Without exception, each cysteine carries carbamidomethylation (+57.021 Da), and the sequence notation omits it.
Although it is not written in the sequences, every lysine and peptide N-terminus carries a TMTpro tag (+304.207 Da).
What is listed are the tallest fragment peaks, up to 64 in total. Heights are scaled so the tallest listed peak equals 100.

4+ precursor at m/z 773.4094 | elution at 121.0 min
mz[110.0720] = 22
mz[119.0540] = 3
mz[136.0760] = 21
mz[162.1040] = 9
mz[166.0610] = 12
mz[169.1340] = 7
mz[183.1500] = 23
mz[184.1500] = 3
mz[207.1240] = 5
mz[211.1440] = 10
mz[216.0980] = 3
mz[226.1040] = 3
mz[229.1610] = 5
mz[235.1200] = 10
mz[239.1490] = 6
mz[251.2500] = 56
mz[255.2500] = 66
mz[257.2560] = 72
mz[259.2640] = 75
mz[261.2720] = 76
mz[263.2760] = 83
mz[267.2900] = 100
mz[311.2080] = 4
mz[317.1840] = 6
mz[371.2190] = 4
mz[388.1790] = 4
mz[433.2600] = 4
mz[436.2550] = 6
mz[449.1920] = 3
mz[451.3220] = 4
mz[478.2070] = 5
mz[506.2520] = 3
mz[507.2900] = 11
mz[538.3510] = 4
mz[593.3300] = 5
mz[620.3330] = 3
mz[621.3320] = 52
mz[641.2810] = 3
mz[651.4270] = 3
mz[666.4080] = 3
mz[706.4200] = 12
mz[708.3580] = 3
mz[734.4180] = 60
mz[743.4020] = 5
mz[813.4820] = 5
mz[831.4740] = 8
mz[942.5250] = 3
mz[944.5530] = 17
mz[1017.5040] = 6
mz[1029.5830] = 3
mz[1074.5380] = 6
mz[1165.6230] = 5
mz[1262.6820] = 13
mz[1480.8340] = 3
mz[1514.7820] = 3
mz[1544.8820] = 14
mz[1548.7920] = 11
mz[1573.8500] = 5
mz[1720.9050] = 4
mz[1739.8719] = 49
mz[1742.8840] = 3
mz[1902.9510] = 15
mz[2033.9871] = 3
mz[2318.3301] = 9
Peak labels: [(734.42, "b4"), (621.33, "b3"), (1739.87, "y12"), (110.07, "H immonium"), (136.08, "Y immonium"), (944.55, "b6"), (1902.95, "y13"), (1262.68, "y8"), (706.42, "a4"), (507.29, "b2"), (831.47, "b5"), (436.26, "b1"), (1017.50, "y14++"), (813.48, "y4"), (478.21, "internal-PQDH"), (1165.62, "y7"), (593.33, "a3"), (538.35, "y2"), (451.32, "y1"), (2033.99, "y14"), (1514.78, "y10"), (666.41, "y3")]
Candidate: MANIPLLMYPQDHPHSQFQSK
Reliability: 0.99
Modified residues: only the fixed ones
Chemical formula: C127[13C]14H218N32[15N]4O37S2
Share of listed intensity explained: 31%
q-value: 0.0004
Residues the ladder does not order: P10-Q11, D12-H13, H15-Q17

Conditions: Material from Cricetulus griseus was analysed. The sample: run type: fraction series; strain: CHO-K1 GS; material: cells; extract: tryptic peptides, high pH reversed-phase fraction; fraction: fraction 4. enzyme=trypsin. Acquired on timsTOF Pro.